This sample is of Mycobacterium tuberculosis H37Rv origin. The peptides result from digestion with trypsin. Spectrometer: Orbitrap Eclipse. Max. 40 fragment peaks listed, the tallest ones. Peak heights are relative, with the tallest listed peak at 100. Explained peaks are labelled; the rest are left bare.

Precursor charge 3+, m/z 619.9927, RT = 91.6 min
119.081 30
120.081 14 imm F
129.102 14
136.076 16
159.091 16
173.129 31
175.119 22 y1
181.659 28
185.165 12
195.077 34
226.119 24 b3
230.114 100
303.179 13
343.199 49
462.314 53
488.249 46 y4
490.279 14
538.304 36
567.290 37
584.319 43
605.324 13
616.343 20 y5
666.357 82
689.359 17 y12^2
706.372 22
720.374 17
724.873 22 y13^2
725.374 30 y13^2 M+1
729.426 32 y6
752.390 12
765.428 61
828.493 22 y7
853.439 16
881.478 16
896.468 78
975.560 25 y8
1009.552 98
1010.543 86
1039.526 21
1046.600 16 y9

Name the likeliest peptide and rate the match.
AGPALAC(+57.02)GNAFVLKPSER - very strong
Likely interfering peptide: TQLMVVSFTGR/2 at m/z 619.83, with 230.114: b2, 343.199: b3, 567.290: y5, 666.357: y6, 765.428: y7, 896.468: y8, 1009.552: y9